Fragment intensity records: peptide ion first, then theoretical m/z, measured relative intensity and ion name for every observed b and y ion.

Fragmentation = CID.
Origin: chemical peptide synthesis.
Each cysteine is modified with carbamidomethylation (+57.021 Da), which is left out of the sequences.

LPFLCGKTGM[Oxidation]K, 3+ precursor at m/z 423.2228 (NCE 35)
- 211.14 (6) = b(2)+
- 399.19 (6) = y(7)++
- 455.73 (9) = y(8)++
- 529.26 (100) = y(9)++
- 577.79 (78) = y(10)++

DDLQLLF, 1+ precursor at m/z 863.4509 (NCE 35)
- 344.15 (2) = b(3)+
- 472.20 (4) = b(4)+
- 585.29 (26) = b(5)+
- 698.37 (100) = b(6)+

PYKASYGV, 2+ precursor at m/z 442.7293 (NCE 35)
- 175.11 (15) = y(2)+
- 261.12 (24) = b(2)+
- 338.17 (11) = y(3)+
- 355.68 (8) = b(6)++
- 384.19 (8) = b(7)++
- 389.22 (9) = b(3)+
- 425.20 (9) = y(4)+
- 460.26 (8) = b(4)+
- 496.24 (6) = y(5)+
- 547.29 (8) = b(5)+
- 624.34 (100) = y(6)+
- 710.35 (21) = b(6)+
- 767.37 (17) = b(7)+
- 787.40 (66) = y(7)+

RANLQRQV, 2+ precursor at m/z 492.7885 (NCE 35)
- 228.15 (15) = b(2)+
- 246.14 (4) = y(2)+
- 342.19 (7) = b(3)+
- 370.22 (89) = b(6)++
- 379.22 (26) = y(6)++
- 402.25 (7) = y(3)+
- 414.74 (7) = y(7)++
- 434.25 (100) = b(7)++
- 455.27 (22) = b(4)+
- 530.30 (4) = y(4)+
- 583.33 (41) = b(5)+
- 643.39 (4) = y(5)+
- 739.43 (7) = b(6)+
- 757.43 (11) = y(6)+
- 828.47 (19) = y(7)+

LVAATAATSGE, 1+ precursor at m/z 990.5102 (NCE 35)
- 355.23 (9) = b(4)+
- 393.16 (9) = y(4)+
- 456.28 (17) = b(5)+
- 464.20 (14) = y(5)+
- 527.32 (54) = b(6)+
- 535.24 (29) = y(6)+
- 598.36 (86) = b(7)+
- 636.28 (37) = y(7)+
- 699.40 (100) = b(8)+
- 707.32 (31) = y(8)+
- 778.36 (57) = y(9)+
- 786.44 (94) = b(9)+
- 843.46 (54) = b(10)+